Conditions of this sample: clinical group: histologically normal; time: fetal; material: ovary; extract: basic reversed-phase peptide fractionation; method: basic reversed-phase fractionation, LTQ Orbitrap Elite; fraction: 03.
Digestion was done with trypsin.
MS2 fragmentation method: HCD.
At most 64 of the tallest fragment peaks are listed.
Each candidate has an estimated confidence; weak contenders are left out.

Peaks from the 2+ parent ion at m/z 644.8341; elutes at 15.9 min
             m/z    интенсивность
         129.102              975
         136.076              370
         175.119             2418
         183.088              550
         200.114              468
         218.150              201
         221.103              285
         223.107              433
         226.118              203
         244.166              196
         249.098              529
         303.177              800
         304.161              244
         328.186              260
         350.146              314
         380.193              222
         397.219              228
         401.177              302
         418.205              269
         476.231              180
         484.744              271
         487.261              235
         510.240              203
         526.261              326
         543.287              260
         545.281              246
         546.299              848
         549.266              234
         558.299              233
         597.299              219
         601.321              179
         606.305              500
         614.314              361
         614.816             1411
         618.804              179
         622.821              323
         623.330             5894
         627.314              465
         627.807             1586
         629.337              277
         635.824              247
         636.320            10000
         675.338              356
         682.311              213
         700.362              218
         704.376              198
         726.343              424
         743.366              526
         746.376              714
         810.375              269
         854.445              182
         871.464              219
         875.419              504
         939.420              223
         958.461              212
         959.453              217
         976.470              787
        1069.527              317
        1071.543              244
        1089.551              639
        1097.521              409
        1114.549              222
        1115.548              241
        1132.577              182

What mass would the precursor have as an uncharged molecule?
Multiplying (m/z − 1.00728) by 2 gives a neutral mass of 1287.654 Da.

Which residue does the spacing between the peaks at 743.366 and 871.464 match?
The observed gap, 128.098, agrees with the residue mass of lysine (K), 128.095.

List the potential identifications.
(carb)-RITEAEKNER
Confidence: very high

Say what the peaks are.
* 175.119 = y1
* 200.114 = b1
* 304.161 = y2
* 397.219 = b3-17
* 401.177 = y3-17
* 418.205 = y3
* 484.744 = b8-17^2
* 526.261 = b4-17
* 543.287 = b4
* 545.281 = y9^2
* 546.299 = y4
* 549.266 = b9-17^2
* 597.299 = b5-17
* 635.824 = precursor-18^2
* 636.320 = precursor-17^2
* 675.338 = y5
* 726.343 = b6-17
* 743.366 = b6
* 746.376 = y6
* 854.445 = b7-17
* 871.464 = b7
* 875.419 = y7
* 958.461 = y8-18
* 959.453 = y8-17
* 976.470 = y8
* 1071.543 = y9-18
* 1089.551 = y9
* 1097.521 = b9-17
* 1114.549 = b9
* 1115.548 = b9 M+1

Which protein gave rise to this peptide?
Ezrin (EZR, P15311), residues 517 to 526.

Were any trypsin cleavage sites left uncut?
The sequence shows 2: after R1 and K7.

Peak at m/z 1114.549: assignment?
The identity of the m/z 1114.549 peak is b9: the first 9 residues (RITEAEKNE), charge 1+.